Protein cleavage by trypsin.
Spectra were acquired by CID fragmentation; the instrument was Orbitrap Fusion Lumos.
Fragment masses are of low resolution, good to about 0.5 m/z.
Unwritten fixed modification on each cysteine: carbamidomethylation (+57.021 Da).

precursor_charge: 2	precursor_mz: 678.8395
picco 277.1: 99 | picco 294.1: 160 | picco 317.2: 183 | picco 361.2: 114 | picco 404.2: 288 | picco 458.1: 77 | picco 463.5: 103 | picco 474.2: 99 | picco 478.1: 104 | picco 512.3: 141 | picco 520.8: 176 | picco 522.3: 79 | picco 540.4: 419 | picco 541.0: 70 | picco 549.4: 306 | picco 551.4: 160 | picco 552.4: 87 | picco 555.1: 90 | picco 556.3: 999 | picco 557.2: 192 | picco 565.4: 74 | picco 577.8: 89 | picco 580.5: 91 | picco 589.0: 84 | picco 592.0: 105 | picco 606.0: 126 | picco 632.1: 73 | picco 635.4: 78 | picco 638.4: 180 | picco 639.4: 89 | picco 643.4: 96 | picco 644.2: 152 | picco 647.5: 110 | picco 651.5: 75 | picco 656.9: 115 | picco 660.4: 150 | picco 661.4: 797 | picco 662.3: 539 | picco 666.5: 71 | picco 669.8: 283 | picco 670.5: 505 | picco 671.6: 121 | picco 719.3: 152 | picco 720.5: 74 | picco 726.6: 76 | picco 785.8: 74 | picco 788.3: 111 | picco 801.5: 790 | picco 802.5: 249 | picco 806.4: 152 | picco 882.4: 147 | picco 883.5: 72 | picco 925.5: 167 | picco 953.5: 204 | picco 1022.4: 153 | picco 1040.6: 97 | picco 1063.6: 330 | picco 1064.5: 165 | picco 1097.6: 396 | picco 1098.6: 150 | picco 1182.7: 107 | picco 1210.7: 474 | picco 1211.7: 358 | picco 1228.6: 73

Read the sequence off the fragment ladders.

Precursor at m/z 678.8395 and 2+, hence neutral mass 1355.664 Da.

Beginning at water plus a proton (19.018), read the y ions from the C-terminus:
y(n) 317.2: +298.2 = residues not identified by this step
y(n) 404.2: +87.0 = S
y(n) 551.4: +147.2 = F
y(n) 638.4: +87.0 = S
y(n) 801.5: +163.1 = Y
y(n) 1063.6: +262.1 = a mass that would fit D + F, or D + M(+15.99), or M + M, or V + Y
Delta (MH+ - last y): 293.1 = a mass that would fit H + R

b ladder as read from the N-terminus, with a proton (1.007) as the base:
b2 294.1: +293.1 = a mass that would fit H + R
b4 556.3: +262.2 = a mass that would fit D + F, or D + M(+15.99), or M + M, or V + Y
b5 719.3: +163.0 = Y
b6 806.4: +87.1 = S
b7 953.5: +147.1 = F
b8 1040.6: +87.1 = S
b9 1097.6: +57.0 = G
b10 1210.7: +113.1 = L/I
Beyond the last b ion, up to the whole peptide (MH+, less water): 128.0 = K/Q

What the steps support is [gap 293.1][gap 262.2]YSFSGL(K/Q); they leave the rest open. L is written for L/I.

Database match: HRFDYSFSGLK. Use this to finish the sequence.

HR weighs 293.160, for the gap of 293.1.
FD weighs 262.095, for the gap of 262.2.
Peptide mass: 1355.662 Da (calculated).

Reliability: high, 99%
Peak assignments:
  277.1 b2-NH3
  294.1 b2
  317.2 y3
  404.2 y4
  549.4 b9^2
  551.4 y5
  556.3 b4
  557.2 b4 iso1
  606.0 b10^2
  638.4 y6
  639.4 y6 iso1
  669.8 prec-H2O^2
  719.3 b5
  788.3 b6-H2O
  801.5 y7
  802.5 y7 iso1
  806.4 b6
  953.5 b7
  1022.4 b8-H2O
  1040.6 b8
  1063.6 y9
  1064.5 y9 iso1
  1097.6 b9
  1098.6 b9 iso1
  1210.7 b10
  1211.7 b10 iso1